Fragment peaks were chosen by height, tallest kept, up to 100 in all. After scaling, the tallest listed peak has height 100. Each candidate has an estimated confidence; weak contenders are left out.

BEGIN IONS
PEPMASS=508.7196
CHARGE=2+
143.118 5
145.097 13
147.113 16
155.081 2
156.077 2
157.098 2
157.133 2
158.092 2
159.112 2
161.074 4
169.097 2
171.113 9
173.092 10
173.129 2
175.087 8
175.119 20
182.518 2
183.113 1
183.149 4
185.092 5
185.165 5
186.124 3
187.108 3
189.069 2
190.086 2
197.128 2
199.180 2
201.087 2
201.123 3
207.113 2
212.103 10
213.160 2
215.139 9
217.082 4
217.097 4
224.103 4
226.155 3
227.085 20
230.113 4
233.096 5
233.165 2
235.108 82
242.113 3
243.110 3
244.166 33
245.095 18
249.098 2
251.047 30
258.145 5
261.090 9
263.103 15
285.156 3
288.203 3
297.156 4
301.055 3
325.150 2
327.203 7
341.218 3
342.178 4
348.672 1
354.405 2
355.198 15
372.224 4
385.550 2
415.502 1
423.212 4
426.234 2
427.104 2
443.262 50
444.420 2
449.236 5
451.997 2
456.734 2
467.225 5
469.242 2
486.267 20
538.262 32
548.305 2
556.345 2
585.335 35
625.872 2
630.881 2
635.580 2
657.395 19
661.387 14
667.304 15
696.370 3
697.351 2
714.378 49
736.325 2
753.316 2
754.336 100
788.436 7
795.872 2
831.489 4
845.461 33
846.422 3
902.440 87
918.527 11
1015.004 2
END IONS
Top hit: DFSEAYER - 0.99
Calculated mass: 1015.4247 Da | Error: -0.0 ppm | Bond coverage: 5 of 7 | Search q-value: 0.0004 | From protein: Protein HEXIM2 (Hexim2, Q3TVI4) | Residues: 191-198 | Organism: Mus musculus | Order not shown by the fragments: D1-F2, Y6-E7
Peak identities: 158.092 = y1-NH3; 175.119 = y1; 235.108 = a2; 245.095 = b2-H2O; 263.103 = b2; 325.150 = y5-H2O^2; 467.225 = y3; 538.262 = y4; 667.304 = y5; 736.325 = y6-H2O; 754.336 = y6

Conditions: The material is from Mus musculus. Recorded for this sample: material: RNA pull-down eluate from differentiated neuronal cell lysate; extract: desthiobiotinylated RNA affinity purification. Proteins were proteolysed with trypsin. Acquisition instrument: Q Exactive HF. Processing: isotope clusters collapsed and converted to charge 1; other peaks left as measured.